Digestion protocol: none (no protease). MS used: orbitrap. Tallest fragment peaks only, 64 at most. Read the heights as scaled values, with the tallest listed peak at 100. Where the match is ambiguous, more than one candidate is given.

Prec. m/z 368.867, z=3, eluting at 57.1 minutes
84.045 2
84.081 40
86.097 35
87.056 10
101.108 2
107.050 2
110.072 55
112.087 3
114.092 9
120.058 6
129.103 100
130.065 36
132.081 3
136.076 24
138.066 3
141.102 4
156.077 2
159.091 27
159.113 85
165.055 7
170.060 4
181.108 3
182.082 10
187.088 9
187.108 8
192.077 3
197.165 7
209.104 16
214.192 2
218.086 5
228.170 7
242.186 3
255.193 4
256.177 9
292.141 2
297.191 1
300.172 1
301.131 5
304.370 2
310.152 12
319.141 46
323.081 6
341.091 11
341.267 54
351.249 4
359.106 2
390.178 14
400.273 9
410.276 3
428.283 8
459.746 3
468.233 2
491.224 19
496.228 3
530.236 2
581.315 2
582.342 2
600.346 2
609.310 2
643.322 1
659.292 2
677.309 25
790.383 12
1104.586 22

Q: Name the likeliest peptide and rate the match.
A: SVKIWTAHY (99%)

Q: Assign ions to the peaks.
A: y1 182.08, y2 319.14, y3 390.18, y4 491.22, y5 677.31, y6 790.38, y7^2 459.75, b2 187.11, b4 428.28, y2-H2O 301.13, y5-H2O 659.29, b3-H2O 297.19, b4-H2O 410.28, a2 159.11, precursor 1104.59, int. AH-CO 181.11, int. AH 209.10, int. KI-CO 214.19, int. VK 228.17, int. KI 242.19, int. TAH-H2O 292.14, int. IW 300.17, int. TAH 310.15, int. WTAH 496.23, immonium K-NH3 84.08, immonium L/I 86.10, immonium K 101.11, immonium H 110.07, immonium Y 136.08, immonium W 159.09